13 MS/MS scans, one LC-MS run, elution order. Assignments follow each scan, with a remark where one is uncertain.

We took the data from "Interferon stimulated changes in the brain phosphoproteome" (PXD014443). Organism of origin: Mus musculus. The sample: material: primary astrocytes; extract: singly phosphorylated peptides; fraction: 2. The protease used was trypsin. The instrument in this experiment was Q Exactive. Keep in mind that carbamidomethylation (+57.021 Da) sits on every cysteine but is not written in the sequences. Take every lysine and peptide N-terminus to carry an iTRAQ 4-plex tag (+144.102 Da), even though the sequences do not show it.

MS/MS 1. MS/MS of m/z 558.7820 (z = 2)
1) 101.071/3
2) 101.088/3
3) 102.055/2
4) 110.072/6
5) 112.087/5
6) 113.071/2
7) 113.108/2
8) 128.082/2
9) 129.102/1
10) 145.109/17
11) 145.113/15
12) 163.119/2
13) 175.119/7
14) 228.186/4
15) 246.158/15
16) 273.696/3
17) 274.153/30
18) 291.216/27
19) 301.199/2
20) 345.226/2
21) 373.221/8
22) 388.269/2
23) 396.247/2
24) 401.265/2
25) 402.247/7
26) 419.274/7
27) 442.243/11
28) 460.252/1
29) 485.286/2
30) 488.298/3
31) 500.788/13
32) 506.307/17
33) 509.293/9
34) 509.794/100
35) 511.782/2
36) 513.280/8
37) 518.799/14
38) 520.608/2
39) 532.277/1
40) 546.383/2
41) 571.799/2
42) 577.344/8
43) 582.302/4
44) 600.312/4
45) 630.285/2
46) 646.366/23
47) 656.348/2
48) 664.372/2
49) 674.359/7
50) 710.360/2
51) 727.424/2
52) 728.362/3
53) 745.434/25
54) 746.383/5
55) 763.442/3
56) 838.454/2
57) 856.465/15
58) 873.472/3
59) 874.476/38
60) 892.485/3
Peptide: EVS[Phospho]ASQK - 99%
Chemical formula: C38[13C]6H78N11[15N]2O18P; Explained intensity: 62%; Species: Mus musculus
Peak identities: p-98(2+) 509.79; b1 274.15; y1 291.22; y6-98 745.43; y5-98 646.37; y3 506.31; intact tag 145.11; a1 246.16; b3-98 442.24; y4 577.34; b2 373.22; b4-98 513.28; y2 419.27; y2-17 402.25; b5-98 600.31; y3-18 488.30; immonium Q 101.07; y2-18 401.27; a2 345.23; immonium E 102.06

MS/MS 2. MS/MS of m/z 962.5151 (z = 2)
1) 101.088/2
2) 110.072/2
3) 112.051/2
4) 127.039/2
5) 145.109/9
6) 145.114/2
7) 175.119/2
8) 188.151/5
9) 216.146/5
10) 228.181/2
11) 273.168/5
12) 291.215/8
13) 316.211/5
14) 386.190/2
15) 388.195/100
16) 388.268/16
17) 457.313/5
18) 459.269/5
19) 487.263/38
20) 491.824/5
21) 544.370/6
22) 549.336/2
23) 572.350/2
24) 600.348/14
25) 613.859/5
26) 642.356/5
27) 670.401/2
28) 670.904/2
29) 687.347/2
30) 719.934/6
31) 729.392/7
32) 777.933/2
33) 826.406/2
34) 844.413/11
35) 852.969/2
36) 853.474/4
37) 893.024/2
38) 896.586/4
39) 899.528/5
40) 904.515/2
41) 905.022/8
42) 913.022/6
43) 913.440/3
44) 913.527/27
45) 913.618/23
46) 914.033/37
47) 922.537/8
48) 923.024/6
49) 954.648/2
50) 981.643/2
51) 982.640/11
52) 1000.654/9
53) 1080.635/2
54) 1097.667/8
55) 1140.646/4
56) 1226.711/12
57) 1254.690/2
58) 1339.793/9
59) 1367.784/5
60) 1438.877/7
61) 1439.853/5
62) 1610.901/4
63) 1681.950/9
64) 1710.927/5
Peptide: AGDVLEDS[Phospho]PKRPK - 99%
Chemical formula: C72[13C]9H139N21[15N]3O27P; Explained intensity: 75%; Species: Mus musculus
Peak identities: b3 388.20; b4 487.26; p-98(2+) isotope 914.03; p-98(2+) 913.53; y5 913.62; y2 388.27; b5 600.35; y8-98 1226.71; y6-98 982.64; b7 844.41; intact tag 145.11; y9-98 1339.79; y7-98 1097.67; y1 291.22; b6 729.39; y3 544.37; y10-98(2+) 719.93; y6-98(2+) 491.82; a1 188.15; a4 459.27; b2 273.17; b1 216.15; y8-98(2+) 613.86; y12-98 1610.90; y5-17 896.59; b8-98 913.44; y9-98(2+) isotope 670.90; y9-98(2+) 670.40; b7-18 826.41; y7-98(2+) 549.34; a5 572.35

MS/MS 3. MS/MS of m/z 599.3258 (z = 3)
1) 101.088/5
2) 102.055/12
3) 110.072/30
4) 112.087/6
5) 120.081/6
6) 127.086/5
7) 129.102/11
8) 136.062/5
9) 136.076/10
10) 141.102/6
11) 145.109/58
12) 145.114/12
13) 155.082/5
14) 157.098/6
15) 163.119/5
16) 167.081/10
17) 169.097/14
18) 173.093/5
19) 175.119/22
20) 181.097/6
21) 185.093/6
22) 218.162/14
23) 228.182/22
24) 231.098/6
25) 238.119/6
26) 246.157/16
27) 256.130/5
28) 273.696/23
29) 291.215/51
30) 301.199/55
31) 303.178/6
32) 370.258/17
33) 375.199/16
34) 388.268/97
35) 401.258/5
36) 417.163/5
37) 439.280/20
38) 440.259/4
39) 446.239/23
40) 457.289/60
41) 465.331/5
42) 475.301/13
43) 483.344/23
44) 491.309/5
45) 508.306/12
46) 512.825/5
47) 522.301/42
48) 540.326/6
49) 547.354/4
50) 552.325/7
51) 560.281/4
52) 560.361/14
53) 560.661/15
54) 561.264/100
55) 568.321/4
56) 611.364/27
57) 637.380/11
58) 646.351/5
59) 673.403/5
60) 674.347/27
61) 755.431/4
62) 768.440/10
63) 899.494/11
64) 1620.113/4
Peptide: TEADLPKPT[Phospho]SPK - 60%; else TEADLPKPTS[Phospho]PK - 40%
The fragments leave the site open.
Peak identities for the leading candidate: b4 561.26; y2 388.27; y3-18 457.29; intact tag 145.11; y1 291.22; b7(2+) 522.30; b5 674.35; int(LPK) 483.34; b3 446.24; y2-18 370.26; b1 246.16; b2 375.20; a1 218.16; y3 475.30; immonium E 102.06; int(SP-18) 167.08; int(SP) 185.09; int(SP-28) 157.10; y7-98(2+) 512.83; a5 646.35

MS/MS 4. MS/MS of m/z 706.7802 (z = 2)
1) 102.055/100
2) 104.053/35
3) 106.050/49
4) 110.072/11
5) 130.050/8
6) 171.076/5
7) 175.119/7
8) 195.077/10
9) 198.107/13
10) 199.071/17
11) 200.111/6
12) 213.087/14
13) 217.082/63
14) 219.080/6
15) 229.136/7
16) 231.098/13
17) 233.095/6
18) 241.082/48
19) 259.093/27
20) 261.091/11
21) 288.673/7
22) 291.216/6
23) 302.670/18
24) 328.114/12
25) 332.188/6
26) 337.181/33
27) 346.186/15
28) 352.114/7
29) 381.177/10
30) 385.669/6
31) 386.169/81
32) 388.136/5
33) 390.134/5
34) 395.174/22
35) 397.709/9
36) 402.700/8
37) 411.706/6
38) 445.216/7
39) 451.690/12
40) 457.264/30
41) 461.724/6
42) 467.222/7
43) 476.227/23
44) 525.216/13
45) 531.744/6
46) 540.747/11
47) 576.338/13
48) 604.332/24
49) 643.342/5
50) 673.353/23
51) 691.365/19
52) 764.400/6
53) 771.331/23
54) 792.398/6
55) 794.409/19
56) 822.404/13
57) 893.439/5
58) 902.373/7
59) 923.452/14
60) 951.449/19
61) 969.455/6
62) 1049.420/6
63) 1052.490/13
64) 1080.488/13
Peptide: RSS[Phospho]FSMEEES - 55%; else RS[Phospho]SFSMEEES - 45%
The fragments leave the site open.
Species: Mus musculus
Peak identities for the leading candidate: immonium E 102.06; b5-18(2+) 386.17; y2-18 217.08; y1 106.05; int(EE-18) 241.08; immonium M 104.05; b3-98 457.26; int(EE) 259.09; b4-98 604.33; b7-98(2+) 476.23; b5-18 771.33; b5(2+) 395.17; b5-98 691.37; b7-98 951.45; b5-98(2+) 346.19; int(EE-28) 231.10; b7(2+) 525.22; b8-98 1080.49; b6-98 822.40; b6-18(2+) 451.69; b8-98(2+) 540.75; int(ME) 261.09; b6-18 902.37; int(SM) 219.08; b6-98(2+) 411.71; b7 1049.42; int(ME-28) 233.10; int(EEE) 388.14; int(MEE) 390.13

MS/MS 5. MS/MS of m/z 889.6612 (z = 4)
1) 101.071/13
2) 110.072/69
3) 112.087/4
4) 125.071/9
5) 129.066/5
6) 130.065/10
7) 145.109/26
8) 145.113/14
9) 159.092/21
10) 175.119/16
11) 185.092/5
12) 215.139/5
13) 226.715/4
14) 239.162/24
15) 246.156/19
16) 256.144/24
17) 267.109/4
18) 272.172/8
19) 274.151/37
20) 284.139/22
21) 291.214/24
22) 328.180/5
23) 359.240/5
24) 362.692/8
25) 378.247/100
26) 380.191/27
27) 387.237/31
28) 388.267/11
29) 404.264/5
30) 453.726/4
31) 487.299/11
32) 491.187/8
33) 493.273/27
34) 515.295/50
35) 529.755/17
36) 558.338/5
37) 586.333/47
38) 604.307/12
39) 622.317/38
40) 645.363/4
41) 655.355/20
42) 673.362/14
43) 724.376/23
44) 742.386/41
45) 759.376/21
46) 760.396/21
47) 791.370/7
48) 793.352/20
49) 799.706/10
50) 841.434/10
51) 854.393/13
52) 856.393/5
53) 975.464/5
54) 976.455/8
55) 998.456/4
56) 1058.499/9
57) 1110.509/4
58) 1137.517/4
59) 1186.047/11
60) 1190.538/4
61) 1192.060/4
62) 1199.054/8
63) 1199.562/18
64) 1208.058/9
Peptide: ELQASSPWPGHQYRDQQTQTS[Phospho]FHEDSK - 60%; else ELQASSPWPGHQYRDQQT[Phospho]QTSFHEDSK - 20%; else ELQASSPWPGHQYRDQQTQT[Phospho]SFHEDSK - 15%
The fragments leave the site open.
Species: Mus musculus
Peak identities for the leading candidate: y2 378.25; immonium H 110.07; b3 515.30; b4 586.33; b6-18 742.39; y4 622.32; b1 274.15; b2 387.24; y5(2+) 380.19; y3 493.27; intact tag 145.11; y1 291.21; int(PW-28) 256.14; int(PW) 284.14; b6 760.40; immonium W 159.09; y5 759.38; b5-18 655.36; a1 246.16; b5 673.36; immonium Q 101.07; y4-18 604.31; a3 487.30; y19-98(2+) 1208.06; a2 359.24; y7-98 975.46; int(SP) 185.09; a4 558.34; int(HE) 267.11; immonium R-17 112.09; y6(2+) 453.73

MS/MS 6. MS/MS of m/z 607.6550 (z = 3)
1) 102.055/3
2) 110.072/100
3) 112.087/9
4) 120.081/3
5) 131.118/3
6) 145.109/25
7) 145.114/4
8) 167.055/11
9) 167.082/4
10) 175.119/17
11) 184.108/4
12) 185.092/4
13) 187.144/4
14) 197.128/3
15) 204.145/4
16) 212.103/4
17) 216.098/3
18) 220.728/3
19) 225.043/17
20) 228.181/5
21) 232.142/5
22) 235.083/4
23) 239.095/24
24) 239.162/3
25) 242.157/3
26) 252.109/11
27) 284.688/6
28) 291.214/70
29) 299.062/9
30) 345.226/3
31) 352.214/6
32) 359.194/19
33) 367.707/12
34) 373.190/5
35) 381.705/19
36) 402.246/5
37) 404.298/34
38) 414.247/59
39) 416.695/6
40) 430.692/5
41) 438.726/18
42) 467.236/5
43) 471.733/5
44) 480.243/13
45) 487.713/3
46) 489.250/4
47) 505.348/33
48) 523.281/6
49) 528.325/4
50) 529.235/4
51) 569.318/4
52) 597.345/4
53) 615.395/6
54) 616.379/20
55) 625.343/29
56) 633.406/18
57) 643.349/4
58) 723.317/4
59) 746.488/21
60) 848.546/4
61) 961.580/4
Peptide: SLS[Phospho]PNHNTLQTLK - 99%
Chemical formula: C70[13C]6H130N21[15N]2O26P; Explained intensity: 68%; Species: Mus musculus
Peak identities: immonium H 110.07; y1 291.21; b3-98 414.25; y2 404.30; y3 505.35; b5-98 625.34; intact tag 145.11; y5 746.49; y4-17 616.38; b6-98(2+) 381.71; b7-98(2+) 438.73; y4 633.41; int(NH) 252.11; y4-18 615.40; b6(2+) 430.69; b1 232.14; a1 204.15; y7 961.58; b5 723.32; int(PN) 212.10; int(PN-28) 184.11; b8-98(2+) 489.25; b8-18(2+) 529.24; b7(2+) 487.71; b2 345.23; int(NT) 216.10

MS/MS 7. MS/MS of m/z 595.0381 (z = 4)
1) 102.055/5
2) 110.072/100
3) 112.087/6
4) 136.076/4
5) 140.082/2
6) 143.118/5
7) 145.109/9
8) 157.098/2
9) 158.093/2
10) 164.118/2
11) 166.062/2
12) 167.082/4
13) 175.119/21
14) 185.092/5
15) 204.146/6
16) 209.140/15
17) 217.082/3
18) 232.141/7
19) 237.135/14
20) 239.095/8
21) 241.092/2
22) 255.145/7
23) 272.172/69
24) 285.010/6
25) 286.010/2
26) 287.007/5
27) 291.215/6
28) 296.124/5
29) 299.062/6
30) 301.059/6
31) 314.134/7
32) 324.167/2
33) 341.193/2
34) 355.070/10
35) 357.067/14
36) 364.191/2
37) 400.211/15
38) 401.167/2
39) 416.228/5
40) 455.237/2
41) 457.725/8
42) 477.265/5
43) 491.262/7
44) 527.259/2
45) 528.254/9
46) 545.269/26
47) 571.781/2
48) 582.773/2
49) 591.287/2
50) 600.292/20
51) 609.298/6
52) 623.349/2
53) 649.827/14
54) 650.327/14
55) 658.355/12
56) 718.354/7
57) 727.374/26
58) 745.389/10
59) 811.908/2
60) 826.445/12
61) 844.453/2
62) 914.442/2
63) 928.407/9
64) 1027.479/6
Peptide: SPSEISVHVGIDDTSRNS[Phospho]PR - 98%
Chemical formula: C92[13C]3H158N30[15N]O38P; Explained intensity: 79%; Species: Mus musculus
Peak identities: immonium H 110.07; y2 272.17; b4 545.27; b6-18 727.37; y1 175.12; y11-98(2+) 600.29; int(VH-28) 209.14; y7-98(2+) 400.21; int(VH) 237.14; y12-98(2+) isotope 650.33; y12-98(2+) 649.83; b7-18 826.45; b5 658.36; b6 745.39; intact tag 145.11; y8-98(2+) 457.73; b1 232.14; b8(2+) 491.26; int(PSE) 314.13; y13-98(2+) 718.35; y2-17 255.15; a1 204.15; immonium R-17 112.09; immonium E 102.06; int(PS) 185.09; int(PSE-18) 296.12; b3 416.23; int(PS-18) 167.08; int(SE) 217.08; int(VG) 157.10; y4-98 455.24; y3-98 341.19; b4-18 527.26; b7 844.45; int(GIDD) 401.17; int(SVH) 324.17; y8-98 914.44; y1-17 158.09; y10-98(2+) 571.78

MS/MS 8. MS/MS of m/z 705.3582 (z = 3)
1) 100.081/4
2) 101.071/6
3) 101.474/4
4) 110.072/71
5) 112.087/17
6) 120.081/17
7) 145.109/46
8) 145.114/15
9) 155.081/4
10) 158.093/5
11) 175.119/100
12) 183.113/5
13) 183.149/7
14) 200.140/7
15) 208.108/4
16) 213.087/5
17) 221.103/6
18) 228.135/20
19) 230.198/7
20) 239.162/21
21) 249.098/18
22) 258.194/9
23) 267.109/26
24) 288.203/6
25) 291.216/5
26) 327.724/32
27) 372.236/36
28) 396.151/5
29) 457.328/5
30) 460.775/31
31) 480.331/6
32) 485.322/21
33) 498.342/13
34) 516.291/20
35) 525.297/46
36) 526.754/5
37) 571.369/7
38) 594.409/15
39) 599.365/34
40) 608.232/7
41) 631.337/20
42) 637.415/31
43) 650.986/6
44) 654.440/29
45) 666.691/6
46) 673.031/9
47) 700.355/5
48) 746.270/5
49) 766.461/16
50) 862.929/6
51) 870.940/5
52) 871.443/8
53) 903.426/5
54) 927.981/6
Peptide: LNINSS[Phospho]PDEHEPLLRR - 80%; else LNINS[Phospho]SPDEHEPLLRR - 20%
The fragments leave the site open.
Species: Mus musculus
Peak identities for the leading candidate: y1 175.12; immonium H 110.07; y8(2+) 525.30; intact tag 145.11; b2 372.24; b4 599.37; y5(2+) 327.72; y5-17 637.42; y7(2+) 460.78; y5 654.44; int(EH) 267.11; b3 485.32; int(NI) 228.14; y8-18(2+) 516.29; y10(2+) 631.34; int(EH-18) 249.10; immonium R-17 112.09; y6-17 766.46; b1 258.19; int(NI-28) 200.14; a1 230.20; int(PDEHE) 608.23; a4 571.37; int(PLLR) 480.33; a3 457.33; y1-17 158.09; int(EHE) 396.15; int(PD) 213.09

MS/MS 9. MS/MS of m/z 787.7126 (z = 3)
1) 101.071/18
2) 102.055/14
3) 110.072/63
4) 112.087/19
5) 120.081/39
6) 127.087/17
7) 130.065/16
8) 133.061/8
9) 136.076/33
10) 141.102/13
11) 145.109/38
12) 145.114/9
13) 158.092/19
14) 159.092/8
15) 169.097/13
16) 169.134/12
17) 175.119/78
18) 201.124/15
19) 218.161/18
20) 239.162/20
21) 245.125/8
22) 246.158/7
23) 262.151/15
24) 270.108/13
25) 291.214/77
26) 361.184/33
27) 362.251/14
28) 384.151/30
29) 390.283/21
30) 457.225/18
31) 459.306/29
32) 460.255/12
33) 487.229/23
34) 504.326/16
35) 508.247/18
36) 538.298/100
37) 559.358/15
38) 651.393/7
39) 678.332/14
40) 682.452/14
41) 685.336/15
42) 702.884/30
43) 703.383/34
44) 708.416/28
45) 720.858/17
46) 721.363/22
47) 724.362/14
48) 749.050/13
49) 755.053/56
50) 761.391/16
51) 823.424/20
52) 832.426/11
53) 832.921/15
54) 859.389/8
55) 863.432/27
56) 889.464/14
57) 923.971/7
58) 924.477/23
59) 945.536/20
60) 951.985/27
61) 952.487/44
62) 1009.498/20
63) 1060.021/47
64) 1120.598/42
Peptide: TDGS[Phospho]ISGDRQPVTVADYISR - 98%
Chemical formula: C93[13C]3H158N28[15N]O38P; Explained intensity: 56%; Species: Mus musculus
Peak identities: y4 538.30; y1 175.12; p-98(3+) 755.05; y18-98(2+) isotope 952.49; y10 1120.60; intact tag 145.11; y12(2+) isotope 703.38; b2 361.18; immonium Y 136.08; y12(2+) 702.88; y18-98(2+) 951.99; b16-98(2+) 863.43; b4-98 487.23; y8 924.48; b13-98(2+) isotope 721.36; y7 823.42; y19-98(2+) 1009.50; immonium R-17 112.09; y1-17 158.09; b9-98(2+) 508.25; immonium Q 101.07; a1 218.16; b13-98(2+) 720.86; y2 262.15; int(IS) 201.12; y15(2+) isotope 832.92; y6 724.36; y15(2+) 832.43; b8-98 859.39; y2-17 245.13; b1 246.16

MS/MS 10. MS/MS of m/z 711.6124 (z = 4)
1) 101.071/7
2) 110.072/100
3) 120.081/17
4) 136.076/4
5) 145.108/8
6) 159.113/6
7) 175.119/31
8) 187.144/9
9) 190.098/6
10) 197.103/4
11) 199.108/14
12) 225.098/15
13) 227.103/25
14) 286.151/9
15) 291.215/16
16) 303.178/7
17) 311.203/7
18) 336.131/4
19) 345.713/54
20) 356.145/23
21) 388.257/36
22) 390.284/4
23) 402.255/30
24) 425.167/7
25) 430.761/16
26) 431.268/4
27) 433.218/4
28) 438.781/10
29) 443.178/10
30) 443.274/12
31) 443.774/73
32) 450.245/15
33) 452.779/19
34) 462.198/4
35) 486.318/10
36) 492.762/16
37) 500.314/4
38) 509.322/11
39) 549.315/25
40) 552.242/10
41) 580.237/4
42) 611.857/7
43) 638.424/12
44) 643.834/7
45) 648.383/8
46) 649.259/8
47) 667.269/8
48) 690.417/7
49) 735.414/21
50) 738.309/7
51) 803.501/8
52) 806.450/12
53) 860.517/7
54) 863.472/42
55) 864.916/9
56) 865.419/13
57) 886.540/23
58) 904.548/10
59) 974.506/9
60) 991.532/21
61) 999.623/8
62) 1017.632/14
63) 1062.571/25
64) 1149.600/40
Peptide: KFGS[Phospho]LTLPEESHSAQGASVVFQR - 98%
Chemical formula: C117[13C]6H196N33[15N]2O40P; Explained intensity: 70%; Species: Mus musculus
Peak identities: immonium H 110.07; b4-98(2+) 345.71; y8 863.47; y11 1149.60; y1 175.12; b5-98(2+) 402.26; y10 1062.57; y4 549.32; int(PE) 227.10; int(PEE) 356.15; y6 735.41; y9 991.53; b6-98(2+) 452.78; immonium F 120.08; b6-18(2+) 492.76; y3 450.25; int(SH) 225.10; b7-98 1017.63; int(PE-28) 199.11; y16(2+) isotope 865.42; y7 806.45; b7-98(2+) 509.32; int(PEES) 443.18; b6-98 904.55; y16(2+) 864.92; y2-17 286.15; y9-17 974.51; y5 648.38; int(PEESHS) 667.27; b5-98 803.50; intact tag 145.11; b3(2+) 311.20; b4-98 690.42; immonium Q 101.07; y2 303.18; y12(2+) 643.83; int(PEESH) 580.24; int(SH-28) 197.10; y3-17 433.22

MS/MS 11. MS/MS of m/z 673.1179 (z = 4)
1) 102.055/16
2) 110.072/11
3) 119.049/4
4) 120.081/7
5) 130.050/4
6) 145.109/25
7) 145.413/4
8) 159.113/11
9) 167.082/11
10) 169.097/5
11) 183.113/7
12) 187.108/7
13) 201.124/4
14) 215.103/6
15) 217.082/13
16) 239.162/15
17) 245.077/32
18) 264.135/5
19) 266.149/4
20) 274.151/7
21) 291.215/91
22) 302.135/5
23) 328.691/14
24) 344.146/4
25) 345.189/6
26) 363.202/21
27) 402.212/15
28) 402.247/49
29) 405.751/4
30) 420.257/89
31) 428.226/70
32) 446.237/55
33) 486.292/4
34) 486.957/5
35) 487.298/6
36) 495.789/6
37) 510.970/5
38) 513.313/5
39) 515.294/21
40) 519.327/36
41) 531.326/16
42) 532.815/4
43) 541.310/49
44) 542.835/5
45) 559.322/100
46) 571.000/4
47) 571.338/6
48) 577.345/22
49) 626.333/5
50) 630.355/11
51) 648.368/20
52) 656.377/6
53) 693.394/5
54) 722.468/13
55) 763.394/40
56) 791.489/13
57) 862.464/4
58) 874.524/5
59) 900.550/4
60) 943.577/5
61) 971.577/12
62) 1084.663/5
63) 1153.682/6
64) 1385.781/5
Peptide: EATLPPVS[Phospho]PPKAALSVDEVEK - 90%; else EATLPPVSPPKAALS[Phospho]VDEVEK - 5%
The fragments leave the site open.
Chemical formula: C109[13C]9H198N26[15N]3O39P; Explained intensity: 74%; Species: Mus musculus
Peak identities for the leading candidate: b4 559.32; y1 291.22; y2 420.26; b3-18 428.23; b3 446.24; b4-18 541.31; y2-18 402.25; y5 763.39; y3 519.33; int(DE) 245.08; intact tag 145.11; y4 648.37; immonium E 102.06; a4 531.33; int(DE-28) 217.08; int(PPKAAL) 722.47; int(SV-28) 159.11; y4-18 630.36; int(LS-18) 183.11; b1 274.15; int(SV) 187.11; b5 656.38; b2 345.19; int(VD) 215.10; int(SV-18) 169.10; int(SVD) 302.14; int(LS) 201.12; int(VDE) 344.15; y6 862.46

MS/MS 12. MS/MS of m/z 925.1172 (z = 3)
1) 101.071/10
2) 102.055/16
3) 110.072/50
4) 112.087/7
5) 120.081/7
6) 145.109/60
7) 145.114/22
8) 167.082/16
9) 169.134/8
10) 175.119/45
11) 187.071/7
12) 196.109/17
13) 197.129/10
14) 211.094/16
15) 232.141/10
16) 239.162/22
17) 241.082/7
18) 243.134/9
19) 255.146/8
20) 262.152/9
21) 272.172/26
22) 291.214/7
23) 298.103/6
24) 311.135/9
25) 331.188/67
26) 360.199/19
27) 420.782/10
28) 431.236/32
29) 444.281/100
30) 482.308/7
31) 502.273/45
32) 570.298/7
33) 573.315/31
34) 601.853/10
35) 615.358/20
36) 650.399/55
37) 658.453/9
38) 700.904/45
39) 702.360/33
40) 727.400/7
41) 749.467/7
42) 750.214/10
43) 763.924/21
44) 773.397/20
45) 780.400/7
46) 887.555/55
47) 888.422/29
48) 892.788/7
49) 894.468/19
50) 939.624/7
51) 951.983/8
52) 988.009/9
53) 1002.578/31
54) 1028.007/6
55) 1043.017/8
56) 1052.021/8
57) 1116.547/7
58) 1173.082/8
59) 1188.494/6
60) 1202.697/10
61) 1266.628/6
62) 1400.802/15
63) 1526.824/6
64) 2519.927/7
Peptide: WLEEADSSSGS[Phospho]PTSIDKIAAQGR - 95%
Chemical formula: C109[13C]6H186N31[15N]2O44P; Explained intensity: 57%; Species: Mus musculus
Peak identities: b1 331.19; intact tag 145.11; y7 887.56; y12(2+) 700.90; y1 175.12; y5 502.27; b4 702.36; y4 431.24; y8 1002.58; b3 573.32; b6 888.42; y14-98(2+) 763.92; y6 615.36; b5 773.40; y17-98(2+) 894.47; y3 360.20; immonium E 102.06; y12 1400.80; y10(2+) 601.85; immonium Q 101.07; y10 1202.70; y2 232.14; int(LE) 243.13; y18-98(2+) 951.98; y20-98(2+) 1052.02; y22-98(2+) 1173.08; int(AD) 187.07; immonium R-17 112.09; y21-98(2+) 1116.55

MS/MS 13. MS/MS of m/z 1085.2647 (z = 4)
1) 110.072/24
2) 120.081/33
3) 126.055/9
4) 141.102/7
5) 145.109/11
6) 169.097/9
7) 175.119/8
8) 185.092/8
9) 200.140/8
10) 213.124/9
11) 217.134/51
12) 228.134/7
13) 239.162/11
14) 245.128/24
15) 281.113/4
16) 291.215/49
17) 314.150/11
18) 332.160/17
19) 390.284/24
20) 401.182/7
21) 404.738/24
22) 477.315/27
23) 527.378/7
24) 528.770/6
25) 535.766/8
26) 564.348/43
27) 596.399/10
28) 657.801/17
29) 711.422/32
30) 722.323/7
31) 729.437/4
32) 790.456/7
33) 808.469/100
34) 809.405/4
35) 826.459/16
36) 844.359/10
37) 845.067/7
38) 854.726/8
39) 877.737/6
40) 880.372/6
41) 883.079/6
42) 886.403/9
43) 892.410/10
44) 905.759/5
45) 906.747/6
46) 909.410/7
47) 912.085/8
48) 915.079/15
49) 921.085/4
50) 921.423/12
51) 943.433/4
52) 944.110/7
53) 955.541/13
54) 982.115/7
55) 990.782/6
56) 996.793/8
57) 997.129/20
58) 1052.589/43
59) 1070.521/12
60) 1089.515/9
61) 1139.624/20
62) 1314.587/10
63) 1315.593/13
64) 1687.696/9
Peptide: RILS[Phospho]DDEDEDEEDAFKGSHTNSINISPFPFSSVK - 99%
Chemical formula: C177[13C]9H286N46[15N]3O68P; Explained intensity: 76%; Species: Mus musculus
Peak identities: y6 808.47; int(PF-28) 217.13; y1 291.22; y4 564.35; y8 1052.59; immonium F 120.08; y5 711.42; y3 477.32; immonium H 110.07; y2 390.28; int(PF) 245.13; y6(2+) 404.74; y9 1139.62; b10-98(2+) 657.80; int(SPF) 332.16; b6-98 826.46; y7 955.54; b10-98 isotope 1315.59; b8-98 1070.52; intact tag 145.11; int(SPF-18) 314.15; y3(2+) 239.16; b10-98 1314.59; b13-98(2+) 844.36; b4-98 596.40; b13-98 1687.70; b16-98(2+) 1089.52; b8-98(2+) 535.77; int(IN-28) 200.14; int(SP) 185.09; y6-18 790.46; b3 527.38; int(IN) 228.13; b11-98(2+) 722.32; b5 809.41